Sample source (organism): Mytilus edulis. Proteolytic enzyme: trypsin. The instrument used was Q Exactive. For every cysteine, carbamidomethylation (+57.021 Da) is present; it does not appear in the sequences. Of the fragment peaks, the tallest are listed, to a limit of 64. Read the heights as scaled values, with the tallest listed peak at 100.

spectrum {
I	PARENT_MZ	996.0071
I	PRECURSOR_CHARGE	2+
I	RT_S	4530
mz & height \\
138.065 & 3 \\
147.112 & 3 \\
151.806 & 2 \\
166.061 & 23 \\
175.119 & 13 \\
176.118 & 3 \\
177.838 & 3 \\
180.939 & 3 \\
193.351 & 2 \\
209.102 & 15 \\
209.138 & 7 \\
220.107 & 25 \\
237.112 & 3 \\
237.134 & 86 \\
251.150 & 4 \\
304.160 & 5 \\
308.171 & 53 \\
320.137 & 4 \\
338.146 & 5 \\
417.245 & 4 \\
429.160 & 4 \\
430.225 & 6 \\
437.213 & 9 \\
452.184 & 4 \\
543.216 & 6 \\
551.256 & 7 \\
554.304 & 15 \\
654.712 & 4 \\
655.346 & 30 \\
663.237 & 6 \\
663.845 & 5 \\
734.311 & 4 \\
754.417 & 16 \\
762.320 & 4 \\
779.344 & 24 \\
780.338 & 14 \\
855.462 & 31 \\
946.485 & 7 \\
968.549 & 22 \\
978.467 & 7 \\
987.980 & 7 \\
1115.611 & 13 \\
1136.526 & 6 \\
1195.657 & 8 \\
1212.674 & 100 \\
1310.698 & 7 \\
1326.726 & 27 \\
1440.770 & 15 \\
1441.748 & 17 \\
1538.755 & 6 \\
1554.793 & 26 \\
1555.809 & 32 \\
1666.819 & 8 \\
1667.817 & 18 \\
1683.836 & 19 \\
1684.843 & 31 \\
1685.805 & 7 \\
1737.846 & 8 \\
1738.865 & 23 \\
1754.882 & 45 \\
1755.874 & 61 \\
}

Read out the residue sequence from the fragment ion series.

The neutral mass is 1990.000 Da for the 2+ precursor at m/z 996.0071.

y series, C-terminal end first, starting from the mass of water plus a proton (19.018):
y1 175.119: +156.101 = R
y2 304.160: +129.041 = E
y3 417.245: +113.085 = L/I
y4 554.304: +137.059 = H
y5 655.346: +101.042 = T
y6 754.417: +99.071 = V
y7 855.462: +101.045 = T
y8 968.549: +113.087 = L/I
y9 1115.611: +147.062 = F
y10 1212.674: +97.063 = P
y11 1326.726: +114.052 = N
y12 1440.770: +114.044 = N
y14 1683.836: +243.066 = tentatively D + Q, or E + N, order unknown
y15 1754.882: +71.046 = A
From the last y ion to the intact peptide (MH+): 236.12 = tentatively H + V, order unknown

b-ion series, N-terminus onward, starting at 1.007 (a proton):
b2 237.134: +236.127 = tentatively H + V, order unknown
b3 308.171: +71.037 = A
b4 437.213: +129.042 = E
b5 551.256: +114.043 = N
b7 779.344: +228.088 = tentatively M + P, or N + N, order unknown

From these steps alone: [236.127]AENNNPFLTVTHLER. I and L are not distinguished.

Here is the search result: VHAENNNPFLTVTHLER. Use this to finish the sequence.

Gap 236.127 -> VH (236.127)
The peptide's calculated mass is 1990.002 Da.

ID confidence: confident
Peaks accounted for: y1 at 175.119, internal HA at 209.102, a2 at 209.138, b2 at 237.134, internal HL at 251.150, y2 at 304.160, b3 at 308.171, internal HAE-H2O at 320.137, internal HAE at 338.146, y3 at 417.245, b4 at 437.213, internal HAEN at 452.184, b5 at 551.256, y4 at 554.304, y5 at 655.346, y6 at 754.417, b7-NH3 at 762.320, b7 at 779.344, y7 at 855.462, y16(2+) at 946.485, y8 at 968.549, y9 at 1115.611, b10 at 1136.526, y10-NH3 at 1195.657, y10 at 1212.674, y11 at 1326.726, y12 at 1440.770, y13 at 1554.793, y14-NH3 at 1666.819, y14 at 1683.836, y14 iso1 at 1684.843, y15-NH3 at 1737.846, y15 at 1754.882, y15 iso1 at 1755.874